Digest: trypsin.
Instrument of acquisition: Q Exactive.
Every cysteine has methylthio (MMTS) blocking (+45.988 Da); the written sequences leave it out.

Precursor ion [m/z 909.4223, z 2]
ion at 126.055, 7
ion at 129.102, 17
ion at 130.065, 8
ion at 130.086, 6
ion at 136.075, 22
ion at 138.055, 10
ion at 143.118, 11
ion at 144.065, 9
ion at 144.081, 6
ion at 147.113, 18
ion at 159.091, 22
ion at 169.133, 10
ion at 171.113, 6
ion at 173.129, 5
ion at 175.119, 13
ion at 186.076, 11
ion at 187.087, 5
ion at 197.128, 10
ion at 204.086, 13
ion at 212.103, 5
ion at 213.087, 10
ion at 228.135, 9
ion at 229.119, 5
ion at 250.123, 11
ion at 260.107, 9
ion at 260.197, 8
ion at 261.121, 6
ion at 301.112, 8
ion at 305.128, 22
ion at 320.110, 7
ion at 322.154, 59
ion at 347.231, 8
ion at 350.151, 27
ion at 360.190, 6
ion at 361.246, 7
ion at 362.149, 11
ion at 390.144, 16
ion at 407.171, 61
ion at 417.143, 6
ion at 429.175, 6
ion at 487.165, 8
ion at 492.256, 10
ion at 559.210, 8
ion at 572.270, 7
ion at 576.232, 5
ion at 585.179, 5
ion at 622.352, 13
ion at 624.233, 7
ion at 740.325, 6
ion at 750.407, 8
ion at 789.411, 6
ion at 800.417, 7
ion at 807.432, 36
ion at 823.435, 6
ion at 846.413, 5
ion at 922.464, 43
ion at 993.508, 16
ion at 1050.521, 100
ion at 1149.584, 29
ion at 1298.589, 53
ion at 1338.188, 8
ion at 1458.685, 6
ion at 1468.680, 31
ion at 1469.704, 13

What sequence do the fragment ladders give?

The precursor has m/z 909.4223 and charge 2+, which gives a neutral mass of 1816.830 Da.

y fragments, read from the C-terminus, starting with one water and one proton (19.018):
y1 147.113: +128.095 = K
y2 260.197: +113.084 = L/I
y3 347.231: +87.034 = S
y5 622.352: +275.121 = tentatively F + Q, or K + M(+15.99), order unknown
y6 750.407: +128.055 = Q
y7 807.432: +57.025 = G
y8 922.464: +115.032 = perhaps D
y9 993.508: +71.044 = A
y10 1050.521: +57.013 = G
y11 1149.584: +99.063 = V
y12 1298.589: +149.005 = C(+45.99)
y14 1468.680: +170.091 = tentatively A + V, or G + L/I, order unknown
Interval from the last y ion to the full peptide (MH+): 349.16 = tentatively W + Y, order unknown

Stepping through the b ions from the N-terminus, beginning from a proton (1.007):
b2 350.151: +349.144 = tentatively W + Y, order unknown
b3 407.171: +57.020 = G

Given the precursor mass, the b ion at 407.171 and the y ion at 1298.589 break bonds that are 113.08 apart: L/I

Putting the steps together: (349.144 Da)GLCVGA(115.032 Da)GQ(275.121 Da)SLK. This is not a full sequence. I and L are not distinguished.

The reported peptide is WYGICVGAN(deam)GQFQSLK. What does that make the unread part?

The gap of 349.144 is WY, calculated 349.143.
The gap of 115.032 is N(deam), calculated 115.027.
The gap of 275.121 is FQ, calculated 275.127.
Calculated mass 1816.828 Da; observed 1816.830 Da.

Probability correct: 0.99
Interpreted peaks: {"y(10)": 1050.521, "b(3)": 407.171, "a(2)": 322.154, "y(12)": 1298.589, "y(8)": 922.464, "y(7)": 807.432, "y(14)": 1468.680, "y(11)": 1149.584, "b(2)": 350.151, "W immonium": 159.091, "Y immonium": 136.075, "y(1)": 147.113, "y(1)-H2O": 129.102, "y(9)": 993.508, "y(5)": 622.352, "internal-GI-CO": 143.118, "internal-VGA": 228.135, "internal-N(deam)GQ": 301.112, "y(6)": 750.407, "y(3)": 347.231, "y(2)": 260.197, "internal-GIC": 320.110, "y(1)-NH3": 130.086, "internal-GI": 171.113, "y(7)-H2O": 789.411}